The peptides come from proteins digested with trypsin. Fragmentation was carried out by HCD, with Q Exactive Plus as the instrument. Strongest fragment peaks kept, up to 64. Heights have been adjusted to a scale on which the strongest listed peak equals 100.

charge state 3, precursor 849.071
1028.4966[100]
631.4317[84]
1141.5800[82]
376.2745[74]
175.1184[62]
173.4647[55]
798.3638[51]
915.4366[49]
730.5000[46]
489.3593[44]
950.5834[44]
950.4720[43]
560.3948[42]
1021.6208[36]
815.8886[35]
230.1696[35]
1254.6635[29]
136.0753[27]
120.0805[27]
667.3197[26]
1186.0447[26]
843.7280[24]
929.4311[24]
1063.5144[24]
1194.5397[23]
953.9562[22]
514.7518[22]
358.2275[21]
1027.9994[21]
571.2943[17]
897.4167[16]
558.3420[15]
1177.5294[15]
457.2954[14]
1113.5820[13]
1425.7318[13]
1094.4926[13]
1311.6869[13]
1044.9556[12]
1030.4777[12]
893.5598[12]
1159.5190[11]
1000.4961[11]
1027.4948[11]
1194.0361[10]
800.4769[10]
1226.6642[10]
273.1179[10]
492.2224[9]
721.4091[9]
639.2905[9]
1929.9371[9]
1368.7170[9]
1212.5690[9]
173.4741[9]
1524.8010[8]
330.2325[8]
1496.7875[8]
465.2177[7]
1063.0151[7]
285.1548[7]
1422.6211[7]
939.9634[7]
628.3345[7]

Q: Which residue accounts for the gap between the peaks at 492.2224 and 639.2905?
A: A gap of 147.0681 fits phenylalanine (F), residue mass 147.0684.

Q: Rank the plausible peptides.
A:
1. [+229.1629]-QVTYNDFDRFDYIFAMDR: confident

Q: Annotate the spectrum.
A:
175.1184	y1
798.3638	y12++
915.4366	y7
950.4720	b6
815.8886	b11++
230.1696	cleaved tag
136.0753	imm(Y)
120.0805	imm(F)
667.3197	y10++
1186.0447	b17++
953.9562	b13++
358.2275	b1
1027.9994	b14++ M+1
897.4167	b12++
558.3420	b3
1177.5294	y9
457.2954	b2
1094.4926	y17++
1044.9556	y16++
1159.5190	y9-H2O
1027.4948	b14++
273.1179	y2-NH3
492.2224	y4
721.4091	b4
639.2905	y5
1212.5690	b8
330.2325	a1
1063.0151	b15++

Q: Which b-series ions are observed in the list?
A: b1, b2, b3, b4, b6, b8, b11, b12, b13, b14, b15 and b17.

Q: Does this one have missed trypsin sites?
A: Yes, 1; the enzyme did not cut after R9.

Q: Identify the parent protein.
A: Low molecular weight phosphotyrosine protein phosphatase-like protein (CTHT_0063890, G0SEI7, Chaetomium thermophilum), residues 53 to 70.

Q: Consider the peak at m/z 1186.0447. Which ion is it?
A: The signal at m/z 1186.0447 is annotated b17++: the first 17 residues (QVTYNDFDRFDYIFAMD), charge 2+.